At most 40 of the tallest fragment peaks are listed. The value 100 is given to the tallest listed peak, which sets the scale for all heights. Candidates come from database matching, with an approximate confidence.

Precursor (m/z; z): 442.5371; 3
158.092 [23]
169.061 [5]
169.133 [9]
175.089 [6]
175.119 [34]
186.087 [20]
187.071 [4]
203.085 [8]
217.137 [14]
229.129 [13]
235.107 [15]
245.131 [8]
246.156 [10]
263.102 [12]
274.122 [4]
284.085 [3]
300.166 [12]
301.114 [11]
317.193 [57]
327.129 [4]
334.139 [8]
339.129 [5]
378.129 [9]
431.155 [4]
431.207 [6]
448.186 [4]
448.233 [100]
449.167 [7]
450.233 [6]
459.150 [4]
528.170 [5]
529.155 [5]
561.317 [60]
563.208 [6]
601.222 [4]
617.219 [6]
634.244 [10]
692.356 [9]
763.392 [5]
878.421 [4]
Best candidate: NADFDAMLMAAR
Reliability: 0.99
Modified residues: none
Theoretical neutral mass: 1324.5904 Da
Mass error: -0.7 ppm
Order not fixed by the main ion series: N1-A2
Identified fragments: {"y_4": 448.233, "y_5": 561.317, "y_3": 317.193, "y_1": 175.119, "a_2": 158.092, "b_2": 186.087, "internal DF-CO": 235.107, "internal ML-CO": 217.137, "y_2-NH3": 229.129, "internal DF": 263.102, "y_3-NH3": 300.166, "b_3": 301.114, "b_6": 634.244, "y_2": 246.156, "internal DFD": 378.129, "y_6": 692.356, "internal AM": 203.085, "internal ADF": 334.139, "internal ML": 245.131, "internal ADFD": 449.167, "b_6-NH3": 617.219, "b_5": 563.208, "y_4-NH3": 431.207, "internal AM-CO": 175.089, "b_2-NH3": 169.061, "y_7": 763.392, "y_8": 878.421, "b_4": 448.186, "b_4-NH3": 431.155, "internal MAA": 274.122, "internal AD": 187.071, "b_3-NH3": 284.085}

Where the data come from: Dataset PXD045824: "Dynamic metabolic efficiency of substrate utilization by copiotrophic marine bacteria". Species in the dataset: Alteromonas macleodii and Ruegeria pomeroyi DSS-3. Sample details: strain: DSS-3; material: cells; medium: acetate. Digest: trypsin. Instrument of acquisition: Orbitrap Fusion.